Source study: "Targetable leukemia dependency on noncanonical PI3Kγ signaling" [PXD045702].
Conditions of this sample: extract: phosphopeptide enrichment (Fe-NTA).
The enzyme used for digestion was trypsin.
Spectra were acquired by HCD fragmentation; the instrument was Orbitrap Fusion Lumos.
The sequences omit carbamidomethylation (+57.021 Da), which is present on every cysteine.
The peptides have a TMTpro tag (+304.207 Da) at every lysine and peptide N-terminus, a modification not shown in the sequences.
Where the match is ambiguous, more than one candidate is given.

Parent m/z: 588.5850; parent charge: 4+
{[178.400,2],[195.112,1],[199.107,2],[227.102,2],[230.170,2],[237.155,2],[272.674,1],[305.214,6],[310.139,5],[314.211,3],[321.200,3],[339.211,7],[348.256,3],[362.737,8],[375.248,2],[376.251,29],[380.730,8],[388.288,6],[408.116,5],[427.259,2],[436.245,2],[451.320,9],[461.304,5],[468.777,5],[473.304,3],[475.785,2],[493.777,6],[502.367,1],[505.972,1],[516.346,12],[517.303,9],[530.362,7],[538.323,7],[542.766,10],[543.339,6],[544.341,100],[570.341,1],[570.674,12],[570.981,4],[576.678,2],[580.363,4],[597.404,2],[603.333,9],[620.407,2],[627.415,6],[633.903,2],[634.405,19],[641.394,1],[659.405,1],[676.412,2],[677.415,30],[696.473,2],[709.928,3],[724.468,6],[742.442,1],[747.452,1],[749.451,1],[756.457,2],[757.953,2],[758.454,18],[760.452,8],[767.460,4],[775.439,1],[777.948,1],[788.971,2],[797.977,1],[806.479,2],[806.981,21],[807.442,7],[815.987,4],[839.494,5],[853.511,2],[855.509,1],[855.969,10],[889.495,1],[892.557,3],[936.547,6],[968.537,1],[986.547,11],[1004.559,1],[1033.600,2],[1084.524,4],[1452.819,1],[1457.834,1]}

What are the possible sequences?
APAPPPKPET[Phospho]PEK
Match confidence: almost certain

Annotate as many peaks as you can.
  544.341 b3
  677.415 y3
  376.251 b1
  806.981 y9-H3PO4²⁺
  634.405 b7²⁺
  758.454 y8-H3PO4²⁺
  516.346 a3
  986.547 y6-H3PO4
  542.766 y6²⁺
  855.969 y9²⁺
  603.333 y10³⁺
  451.320 y1
  380.730 y4-H3PO4²⁺
  760.452 y4-H3PO4
  807.442 y8²⁺
  530.362 internal-PK
  339.211 y3²⁺
  724.468 internal-PPPK
  493.777 y6-H3PO4²⁺
  627.415 internal-PPK
  305.214 tag ion
  408.116 internal-PET[Phospho]
  1084.524 y6
  570.981 y9³⁺
  580.363 y2
  473.304 b2
  709.928 y7-H3PO4²⁺
  892.557 internal-PAPPPK
  348.256 a1
  788.971 b10-H3PO4²⁺
  227.102 internal-PE
  756.457 internal-PKPE
  853.511 internal-PPKPE
  199.107 internal-PE-CO
  195.112 internal-PP
  502.367 internal-PK-CO
  747.452 b9²⁺
  855.509 y10-H3PO4²⁺
  659.405 y3-H2O
  889.495 y5-H3PO4
  641.394 b4

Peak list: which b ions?
b1, b2, b3, b4, b7 and b9.

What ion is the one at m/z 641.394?
m/z 641.394: b4, the first 4 residues (APAP), charge 1+.